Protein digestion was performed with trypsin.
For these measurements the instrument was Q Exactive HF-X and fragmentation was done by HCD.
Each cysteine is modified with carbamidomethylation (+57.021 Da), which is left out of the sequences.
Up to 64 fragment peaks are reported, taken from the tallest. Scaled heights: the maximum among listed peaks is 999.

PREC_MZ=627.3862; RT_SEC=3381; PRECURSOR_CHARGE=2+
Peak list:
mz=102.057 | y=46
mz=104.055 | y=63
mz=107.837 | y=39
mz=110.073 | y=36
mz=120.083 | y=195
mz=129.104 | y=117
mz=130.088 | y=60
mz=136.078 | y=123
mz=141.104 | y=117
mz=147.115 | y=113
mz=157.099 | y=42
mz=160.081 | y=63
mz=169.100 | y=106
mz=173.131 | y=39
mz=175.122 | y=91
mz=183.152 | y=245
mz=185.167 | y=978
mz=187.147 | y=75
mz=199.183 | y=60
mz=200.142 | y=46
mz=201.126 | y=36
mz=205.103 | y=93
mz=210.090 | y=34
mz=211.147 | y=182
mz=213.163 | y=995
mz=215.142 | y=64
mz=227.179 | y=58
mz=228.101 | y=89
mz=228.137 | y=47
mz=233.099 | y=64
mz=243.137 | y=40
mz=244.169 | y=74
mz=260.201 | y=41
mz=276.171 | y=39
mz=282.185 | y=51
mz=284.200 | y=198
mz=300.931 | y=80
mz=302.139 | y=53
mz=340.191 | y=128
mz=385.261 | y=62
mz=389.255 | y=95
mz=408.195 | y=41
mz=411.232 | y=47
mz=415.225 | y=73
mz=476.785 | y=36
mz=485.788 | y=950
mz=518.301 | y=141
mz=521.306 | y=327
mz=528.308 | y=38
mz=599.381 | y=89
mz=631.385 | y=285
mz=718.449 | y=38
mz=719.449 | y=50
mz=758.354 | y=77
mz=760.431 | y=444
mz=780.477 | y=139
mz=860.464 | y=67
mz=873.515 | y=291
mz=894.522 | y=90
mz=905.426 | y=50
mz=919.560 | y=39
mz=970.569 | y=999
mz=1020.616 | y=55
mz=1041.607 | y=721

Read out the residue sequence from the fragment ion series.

From precursor m/z 627.3862 and charge 2+, the neutral mass comes to 1252.758 Da.

The y ions, taken from the C-terminus, build up from water plus a proton (19.018):
y1 175.122: +156.104 = R
y2 276.171: +101.049 = T
y3 389.255: +113.084 = L/I
y4 518.301: +129.046 = E
y5 631.385: +113.084 = L/I
y6 760.431: +129.046 = E
y7 873.515: +113.084 = L/I
y8 970.569: +97.054 = P
y9 1041.607: +71.038 = A
Difference between MH+ and the last y ion: 212.16 = possibly L/I + V (order not shown)

b ladder, read from the N-terminal end, beginning with a proton (1.007):
b2 213.163: +212.156 = possibly L/I + V (order not shown)
b3 284.200: +71.037 = A

Result: [212.156]APLELELTR, incomplete where a mass is shown. Mass does not tell L from I, so L stands for either.

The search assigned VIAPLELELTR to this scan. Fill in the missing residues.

VI weighs 212.152, for the gap of 212.156.
Peptide mass: 1252.739 Da (calculated).

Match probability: 0.99
Ion assignments:
y1+ 175.12
y2+ 276.17
y3+ 389.26
y4+ 518.30
y5+ 631.39
y6+ 760.43
y7+ 873.52
y8+ 970.57
y8++ 485.79
y9+ 1041.61
y9++ 521.31
b2+ 213.16
b3+ 284.20
y8-H2O++ 476.79
a2+ 185.17
internal-AP-CO 141.10
internal-AP 169.10
internal-PL-CO 183.15
internal-LT-CO 187.15
internal-PL 211.15
internal-LT 215.14
internal-LE 243.14
internal-IAP 282.19
internal-PLE 340.19
internal-APLE 411.23
imm E 102.06